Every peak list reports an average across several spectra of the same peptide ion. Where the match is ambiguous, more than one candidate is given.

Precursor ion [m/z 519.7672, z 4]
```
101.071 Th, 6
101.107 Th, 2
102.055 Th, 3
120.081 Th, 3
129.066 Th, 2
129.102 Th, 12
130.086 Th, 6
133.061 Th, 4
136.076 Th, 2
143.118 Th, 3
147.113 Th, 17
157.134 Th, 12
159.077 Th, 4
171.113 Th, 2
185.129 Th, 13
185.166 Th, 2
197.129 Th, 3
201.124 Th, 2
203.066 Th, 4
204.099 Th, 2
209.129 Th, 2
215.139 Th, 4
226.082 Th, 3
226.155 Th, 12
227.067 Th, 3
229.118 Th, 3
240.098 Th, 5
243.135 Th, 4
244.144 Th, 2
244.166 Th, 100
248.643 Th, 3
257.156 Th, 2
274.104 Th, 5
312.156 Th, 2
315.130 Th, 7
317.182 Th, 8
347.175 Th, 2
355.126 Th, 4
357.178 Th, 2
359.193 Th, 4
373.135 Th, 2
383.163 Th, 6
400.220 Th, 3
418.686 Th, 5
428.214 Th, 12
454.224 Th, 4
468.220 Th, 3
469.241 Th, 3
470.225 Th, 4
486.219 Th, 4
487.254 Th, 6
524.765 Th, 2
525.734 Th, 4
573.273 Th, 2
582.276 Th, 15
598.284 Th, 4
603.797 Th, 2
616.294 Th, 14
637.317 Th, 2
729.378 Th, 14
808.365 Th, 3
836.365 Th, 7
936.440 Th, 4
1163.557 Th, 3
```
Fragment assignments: 147.113 (y1 +K); 244.166 (y2 +P); 359.193 (y3 +D); 487.254 (y4 +Q); 616.294 (y5 +E); 729.378 (y6 +L); 185.129 (b2 +IA); 428.214 (b4 +DQ); 1163.557 (b11); 129.102 (y1-H2O); 130.086 (y1-NH3); 226.155 (y2-H2O); 469.241 (y4-H2O); 470.225 (y4-NH3); 598.284 (y5-H2O); 157.134 (a2); 400.220 (a4); 143.118 (internal AV-CO); 171.113 (internal AV); 201.124 (internal IS); 215.139 (internal LE-CO); 229.118 (internal LD); 243.135 (internal LE); 315.130 (internal ADQ); 355.126 (internal EQD-H2O); 357.178 (internal DQI); 373.135 (internal EQD); 486.219 (internal LEQD); 101.071 (immonium Q); 101.107 (immonium K); 102.055 (immonium E)
Putative peptide: IADQISDAVLDAILEQDPK with a sodium ion in place of a proton (+21.982 Da) (unlocalised)
Assignment confidence: very high, 99%
Protein: S-adenosylmethionine synthase (metK, P0A817)
Protein positions: 19-37
Organism: Escherichia coli

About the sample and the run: Species sampled: Escherichia coli. Fragmented by HCD.